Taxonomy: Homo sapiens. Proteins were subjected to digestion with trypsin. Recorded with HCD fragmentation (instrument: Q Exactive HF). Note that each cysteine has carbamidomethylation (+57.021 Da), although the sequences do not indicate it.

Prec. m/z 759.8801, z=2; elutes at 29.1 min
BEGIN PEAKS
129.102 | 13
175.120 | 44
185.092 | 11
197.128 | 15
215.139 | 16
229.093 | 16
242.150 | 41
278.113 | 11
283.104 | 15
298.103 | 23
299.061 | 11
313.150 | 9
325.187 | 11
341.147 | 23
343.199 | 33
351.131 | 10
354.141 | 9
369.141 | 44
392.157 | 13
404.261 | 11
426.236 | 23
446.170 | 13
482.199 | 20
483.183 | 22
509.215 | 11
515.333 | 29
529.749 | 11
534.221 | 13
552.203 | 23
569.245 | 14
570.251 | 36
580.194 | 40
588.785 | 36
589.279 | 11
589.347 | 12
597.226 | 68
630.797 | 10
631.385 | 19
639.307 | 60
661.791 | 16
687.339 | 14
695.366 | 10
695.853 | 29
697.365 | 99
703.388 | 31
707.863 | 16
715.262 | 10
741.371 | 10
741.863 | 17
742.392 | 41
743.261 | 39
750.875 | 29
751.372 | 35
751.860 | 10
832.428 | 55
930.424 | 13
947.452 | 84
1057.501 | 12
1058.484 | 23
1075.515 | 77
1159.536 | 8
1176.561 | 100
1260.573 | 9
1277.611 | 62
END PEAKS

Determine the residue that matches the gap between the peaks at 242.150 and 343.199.
That is a gap of 101.049, so it matches threonine (T) (residue mass 101.048).

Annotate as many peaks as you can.
175.12 is y1 +R, 404.26 is y3 +TK, 589.35 is y5 +GQ, 703.39 is y6 +N, 832.43 is y7 +E, 947.45 is y8 +D, 1075.52 is y9 +Q, 1176.56 is y10 +T, 588.79 is y10^2, 1277.61 is y11 +T, 639.31 is y11^2, 695.85 is y12^2 +L, 242.15 is b3 +GAL, 343.20 is b4 +T, 687.34 is b7 +TQD, 930.42 is b9 +EN, 1057.50 is y9-H2O, 1058.48 is y9-NH3, 529.75 is y9-NH3^2, 1159.54 is y10-NH3, 1260.57 is y11-NH3, 630.80 is y11-NH3^2, 325.19 is b4-H2O, 426.24 is b5-H2O, 750.88 is prec-H2O^2, 751.37 is prec-NH3^2, 197.13 is internal LT-H2O, 215.14 is internal LT

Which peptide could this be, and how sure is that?
GALTTQDENGQTKR - 0.99

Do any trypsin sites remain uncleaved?
Cleavage was missed after K13, for a total of 1.

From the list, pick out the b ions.
b3, b4, b7 and b9.

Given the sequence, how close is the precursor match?
The error is +1.5 ppm relative to the theoretical m/z of 759.8790.